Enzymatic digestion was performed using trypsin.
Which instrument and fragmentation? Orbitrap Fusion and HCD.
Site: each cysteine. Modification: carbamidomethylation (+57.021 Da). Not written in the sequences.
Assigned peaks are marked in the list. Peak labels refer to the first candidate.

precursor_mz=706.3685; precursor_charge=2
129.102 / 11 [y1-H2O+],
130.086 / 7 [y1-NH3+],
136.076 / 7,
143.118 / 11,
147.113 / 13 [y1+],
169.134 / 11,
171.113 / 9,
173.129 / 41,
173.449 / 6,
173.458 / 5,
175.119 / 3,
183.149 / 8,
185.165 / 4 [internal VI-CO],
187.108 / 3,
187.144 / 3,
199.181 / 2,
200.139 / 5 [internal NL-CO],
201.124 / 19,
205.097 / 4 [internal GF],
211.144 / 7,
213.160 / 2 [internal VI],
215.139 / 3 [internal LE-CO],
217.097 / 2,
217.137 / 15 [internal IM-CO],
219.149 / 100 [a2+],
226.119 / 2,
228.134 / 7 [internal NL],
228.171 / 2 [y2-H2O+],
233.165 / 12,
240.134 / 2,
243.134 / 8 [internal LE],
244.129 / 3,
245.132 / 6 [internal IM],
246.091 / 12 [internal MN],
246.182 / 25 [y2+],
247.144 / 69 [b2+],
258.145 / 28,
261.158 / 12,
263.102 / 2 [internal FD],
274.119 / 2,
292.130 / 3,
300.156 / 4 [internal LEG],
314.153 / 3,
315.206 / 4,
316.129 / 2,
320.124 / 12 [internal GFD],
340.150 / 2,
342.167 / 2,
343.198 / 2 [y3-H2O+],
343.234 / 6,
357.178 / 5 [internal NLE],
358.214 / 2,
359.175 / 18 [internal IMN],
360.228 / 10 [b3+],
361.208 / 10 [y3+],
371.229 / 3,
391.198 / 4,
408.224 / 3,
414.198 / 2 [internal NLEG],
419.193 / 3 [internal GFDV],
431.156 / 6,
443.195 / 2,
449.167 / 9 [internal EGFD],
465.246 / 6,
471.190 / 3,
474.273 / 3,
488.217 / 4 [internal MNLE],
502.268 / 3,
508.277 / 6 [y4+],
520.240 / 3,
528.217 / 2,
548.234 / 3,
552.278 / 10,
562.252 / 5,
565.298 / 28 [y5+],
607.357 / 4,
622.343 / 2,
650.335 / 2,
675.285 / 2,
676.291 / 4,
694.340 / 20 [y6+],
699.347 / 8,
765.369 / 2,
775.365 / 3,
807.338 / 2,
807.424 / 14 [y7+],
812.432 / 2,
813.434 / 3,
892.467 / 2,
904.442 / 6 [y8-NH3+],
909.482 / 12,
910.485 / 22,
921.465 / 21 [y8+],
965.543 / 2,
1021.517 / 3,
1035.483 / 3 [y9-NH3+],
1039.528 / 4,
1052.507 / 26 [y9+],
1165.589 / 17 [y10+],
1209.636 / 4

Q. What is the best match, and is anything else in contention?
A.
1. FVIMNLEGFDVK (secure, 99%)
Likely also present: SLGLEPLFSGFNK (2+), giving b2+ 201.124, b3+ 258.145, y2+ 261.158, b4+ 371.229, y3+ 408.224, y4+ 465.246, y5+ 552.278, y6+ 699.347, y7+ 812.432, y8+ 909.482